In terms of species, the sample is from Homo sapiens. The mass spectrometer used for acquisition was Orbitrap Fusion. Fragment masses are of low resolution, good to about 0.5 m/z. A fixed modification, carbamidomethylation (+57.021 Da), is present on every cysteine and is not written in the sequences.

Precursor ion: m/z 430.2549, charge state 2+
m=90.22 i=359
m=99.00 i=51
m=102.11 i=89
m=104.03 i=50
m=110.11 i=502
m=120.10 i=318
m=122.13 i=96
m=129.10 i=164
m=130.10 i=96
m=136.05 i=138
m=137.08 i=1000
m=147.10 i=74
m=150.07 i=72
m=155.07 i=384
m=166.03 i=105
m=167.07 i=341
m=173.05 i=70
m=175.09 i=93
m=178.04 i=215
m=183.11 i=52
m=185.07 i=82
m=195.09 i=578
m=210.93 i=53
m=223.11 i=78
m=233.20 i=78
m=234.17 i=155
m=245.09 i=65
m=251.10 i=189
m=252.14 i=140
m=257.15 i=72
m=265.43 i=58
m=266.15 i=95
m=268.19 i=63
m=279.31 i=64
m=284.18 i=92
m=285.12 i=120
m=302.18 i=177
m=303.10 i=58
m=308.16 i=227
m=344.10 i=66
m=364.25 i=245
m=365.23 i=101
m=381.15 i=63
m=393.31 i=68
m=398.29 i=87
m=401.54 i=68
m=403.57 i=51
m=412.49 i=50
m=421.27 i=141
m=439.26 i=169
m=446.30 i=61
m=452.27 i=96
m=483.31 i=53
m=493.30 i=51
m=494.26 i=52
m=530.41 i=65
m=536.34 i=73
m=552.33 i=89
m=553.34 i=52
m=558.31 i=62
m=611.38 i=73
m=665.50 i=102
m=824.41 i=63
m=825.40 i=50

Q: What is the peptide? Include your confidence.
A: GHIIHFK(+8.01) [99%]

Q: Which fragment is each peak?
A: H immonium 110.11; F immonium 120.10; y1-18 137.08; y1 155.07; a2 167.07; b2-17 178.04; b2 195.09; y2-18 284.18; y2-17 285.12; y2 302.18; b3 308.16; y3 439.26; y4 552.33; b5 558.31; y5 665.50

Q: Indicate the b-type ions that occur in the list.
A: b2, b3 and b5.

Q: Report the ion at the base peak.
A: The peak at m/z 137.08 comes from y1-18, that is, the last residue (K), charge 1+ after loss of water.

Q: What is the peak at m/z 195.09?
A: The signal at m/z 195.09 corresponds to b2, namely the first 2 residues (GH), charge 1+.

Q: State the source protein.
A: Mitogen-activated protein kinase kinase kinase 20 (MAP3K20, Q9NYL2), residues 395 to 401.